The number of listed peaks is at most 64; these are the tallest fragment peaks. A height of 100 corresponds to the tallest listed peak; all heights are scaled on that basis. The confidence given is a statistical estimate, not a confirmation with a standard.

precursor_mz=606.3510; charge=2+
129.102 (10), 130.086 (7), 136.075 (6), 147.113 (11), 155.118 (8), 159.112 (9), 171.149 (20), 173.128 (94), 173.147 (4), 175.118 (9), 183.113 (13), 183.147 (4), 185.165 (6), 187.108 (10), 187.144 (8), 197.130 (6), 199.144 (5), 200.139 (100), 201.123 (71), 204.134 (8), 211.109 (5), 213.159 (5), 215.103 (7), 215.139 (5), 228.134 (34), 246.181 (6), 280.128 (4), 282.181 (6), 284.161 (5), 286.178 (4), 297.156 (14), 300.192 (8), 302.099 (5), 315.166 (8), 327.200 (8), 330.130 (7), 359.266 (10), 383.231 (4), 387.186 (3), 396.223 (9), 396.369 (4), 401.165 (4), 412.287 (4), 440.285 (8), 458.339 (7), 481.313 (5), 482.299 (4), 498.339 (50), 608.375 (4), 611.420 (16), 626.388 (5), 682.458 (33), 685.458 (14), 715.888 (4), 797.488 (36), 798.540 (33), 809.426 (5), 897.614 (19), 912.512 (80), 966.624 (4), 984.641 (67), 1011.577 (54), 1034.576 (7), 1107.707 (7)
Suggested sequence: SLVDDALPLLR, 0.99
Modifications: none
Error: -3.9 ppm
Bond coverage: 7 of 10
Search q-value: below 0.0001
Taxon: Cricetulus griseus
Interpreted peaks: {"175.118": "y1", "498.339": "y4", "611.420": "y5", "682.458": "y6", "797.488": "y7", "912.512": "y8", "1011.577": "y9", "201.123": "b2", "300.192": "b3", "481.313": "y4-NH3", "183.113": "b2-H2O", "282.181": "b3-H2O", "173.128": "a2", "185.165": "int. LV-CO", "187.108": "int. VD-CO", "213.159": "int. LV", "215.103": "int. VD", "302.099": "int. DDA", "330.130": "int. VDD", "401.165": "int. VDDA"}

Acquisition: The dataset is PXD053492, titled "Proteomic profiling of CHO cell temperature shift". The sample originates from Cricetulus griseus. Experimental condition: strain: CHO-K1 (monoclonal antibody producing); material: cells; medium: SFM-II; treatment: 37 °C (no shift). The peptides result from digestion with trypsin. The spectra come from Orbitrap Eclipse, and fragmentation was by HCD.